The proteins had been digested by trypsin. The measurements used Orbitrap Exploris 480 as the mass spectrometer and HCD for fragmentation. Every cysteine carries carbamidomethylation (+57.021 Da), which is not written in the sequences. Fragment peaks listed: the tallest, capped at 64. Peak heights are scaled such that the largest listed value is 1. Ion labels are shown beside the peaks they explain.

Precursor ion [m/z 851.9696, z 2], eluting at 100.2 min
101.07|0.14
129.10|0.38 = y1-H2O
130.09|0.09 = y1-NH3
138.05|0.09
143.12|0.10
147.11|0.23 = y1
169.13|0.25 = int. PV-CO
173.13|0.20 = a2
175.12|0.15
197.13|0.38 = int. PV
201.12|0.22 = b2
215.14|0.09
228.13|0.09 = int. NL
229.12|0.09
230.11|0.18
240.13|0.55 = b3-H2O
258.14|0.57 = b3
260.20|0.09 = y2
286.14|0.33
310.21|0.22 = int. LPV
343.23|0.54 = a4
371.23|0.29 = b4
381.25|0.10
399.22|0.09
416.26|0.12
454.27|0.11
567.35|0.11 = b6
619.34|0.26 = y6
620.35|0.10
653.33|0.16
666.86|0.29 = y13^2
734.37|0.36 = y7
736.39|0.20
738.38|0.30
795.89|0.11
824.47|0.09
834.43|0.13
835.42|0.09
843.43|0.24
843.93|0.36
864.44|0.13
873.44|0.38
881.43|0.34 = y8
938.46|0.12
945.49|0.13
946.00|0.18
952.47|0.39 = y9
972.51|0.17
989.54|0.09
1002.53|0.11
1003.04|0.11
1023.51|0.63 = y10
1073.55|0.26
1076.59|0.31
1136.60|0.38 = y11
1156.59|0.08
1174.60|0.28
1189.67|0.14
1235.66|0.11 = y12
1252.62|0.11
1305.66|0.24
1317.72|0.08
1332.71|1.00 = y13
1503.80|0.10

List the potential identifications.
LSGLPVIAAFN[Deamidated]GTSNLK
Estimated confidence: 99%

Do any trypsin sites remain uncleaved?
Zero.